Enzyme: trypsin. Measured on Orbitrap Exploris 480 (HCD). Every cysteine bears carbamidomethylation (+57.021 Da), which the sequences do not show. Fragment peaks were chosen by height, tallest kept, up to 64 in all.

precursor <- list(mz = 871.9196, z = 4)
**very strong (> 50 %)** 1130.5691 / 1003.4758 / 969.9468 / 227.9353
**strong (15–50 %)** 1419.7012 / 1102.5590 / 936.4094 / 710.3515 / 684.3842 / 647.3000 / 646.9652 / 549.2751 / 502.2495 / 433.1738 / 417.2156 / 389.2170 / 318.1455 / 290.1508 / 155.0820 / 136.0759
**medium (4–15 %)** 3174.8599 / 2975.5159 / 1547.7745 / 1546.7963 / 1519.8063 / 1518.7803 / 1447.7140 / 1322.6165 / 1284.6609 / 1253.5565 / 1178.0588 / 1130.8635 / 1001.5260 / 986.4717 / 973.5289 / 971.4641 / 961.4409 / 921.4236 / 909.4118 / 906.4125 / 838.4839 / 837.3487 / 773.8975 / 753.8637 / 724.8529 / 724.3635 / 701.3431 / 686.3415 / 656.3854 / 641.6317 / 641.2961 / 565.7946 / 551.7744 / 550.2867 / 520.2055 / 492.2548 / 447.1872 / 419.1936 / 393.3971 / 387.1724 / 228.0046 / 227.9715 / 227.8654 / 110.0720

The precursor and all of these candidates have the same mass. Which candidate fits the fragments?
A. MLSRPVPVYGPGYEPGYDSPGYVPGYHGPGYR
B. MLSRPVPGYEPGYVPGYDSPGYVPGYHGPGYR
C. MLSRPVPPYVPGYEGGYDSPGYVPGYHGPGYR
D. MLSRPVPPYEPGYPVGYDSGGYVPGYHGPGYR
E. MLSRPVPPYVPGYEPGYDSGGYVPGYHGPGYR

B.

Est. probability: 99%
Annotation:
y4	492.2548
y5	549.2751
y6	686.3415
y8	906.4125
y9	1003.4758
y9^2	502.2495
y10	1102.5590
y10^2	551.7744
y12	1322.6165
y13	1419.7012
y13^2	710.3515
y14^2	753.8637
y17^2	921.4236
y18^2	969.9468
y18^3	646.9652
y22^2	1178.0588
b6	684.3842
b9	1001.5260
b10	1130.5691
b10^2	565.7946
b12	1284.6609
b13	1447.7140
b13^2	724.3635
b14	1546.7963
b14^2	773.8975
y9-NH3	986.4717
y18-NH3^2	961.4409
a9	973.5289
a14	1518.7803
internal-PG	155.0820
internal-PGY	318.1455
internal-VPGY	417.2156
internal-PGYD	433.1738
internal-PGYE	447.1872
internal-PGYDS	520.2055
imm. H	110.0720
imm. Y	136.0759
y18^3 M+1	647.3000